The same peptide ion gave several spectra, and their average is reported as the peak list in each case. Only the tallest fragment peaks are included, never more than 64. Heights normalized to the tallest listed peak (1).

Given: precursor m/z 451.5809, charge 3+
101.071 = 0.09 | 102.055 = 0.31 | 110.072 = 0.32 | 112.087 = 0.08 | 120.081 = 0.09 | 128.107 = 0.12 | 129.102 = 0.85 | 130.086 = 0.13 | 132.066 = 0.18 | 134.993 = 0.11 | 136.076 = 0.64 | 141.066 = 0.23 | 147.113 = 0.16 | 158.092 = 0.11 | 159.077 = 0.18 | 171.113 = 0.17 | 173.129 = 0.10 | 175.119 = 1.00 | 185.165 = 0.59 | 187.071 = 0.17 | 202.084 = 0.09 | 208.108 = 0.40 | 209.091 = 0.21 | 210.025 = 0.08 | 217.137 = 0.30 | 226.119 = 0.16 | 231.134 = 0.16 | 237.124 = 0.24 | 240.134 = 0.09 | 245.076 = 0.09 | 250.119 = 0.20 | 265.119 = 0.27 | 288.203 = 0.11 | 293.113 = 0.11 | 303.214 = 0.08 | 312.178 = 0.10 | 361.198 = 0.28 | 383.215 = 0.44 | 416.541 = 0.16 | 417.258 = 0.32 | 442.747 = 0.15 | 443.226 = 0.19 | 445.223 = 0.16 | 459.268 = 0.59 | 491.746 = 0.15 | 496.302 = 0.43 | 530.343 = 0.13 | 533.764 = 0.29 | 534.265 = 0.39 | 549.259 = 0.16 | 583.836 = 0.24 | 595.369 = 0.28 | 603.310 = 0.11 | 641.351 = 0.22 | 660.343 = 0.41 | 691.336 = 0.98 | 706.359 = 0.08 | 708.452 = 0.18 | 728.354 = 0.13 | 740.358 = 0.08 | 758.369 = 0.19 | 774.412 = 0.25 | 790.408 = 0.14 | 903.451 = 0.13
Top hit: ADSNEKIVIAHR
Estimated confidence: 0.99
Formula: C57H97N19O19
Theoretical neutral mass: 1351.7208 Da
Intensity explained: 28%
Bonds covered: 8 of 11
Source protein: Glycerophosphodiester phosphodiesterase, periplasmic (glpQ, P09394)
Protein positions: 26-37
Protein's organism: Escherichia coli
Residues the ladder does not order: S3-K6
Identified fragments: imm(E) 102.055, imm(H) 110.072, imm(R-NH3) 112.087, y1-NH3 158.092, a2 159.077, y1 175.119, b2 187.071, y2 312.178, y3 383.215, y4 496.302, y10^2 583.836, y5 595.369, y11^2 641.351, y6 708.452, b7-H2O 740.358, b7 758.369

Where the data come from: The sample was taken from Escherichia coli. Ions fragmented via HCD.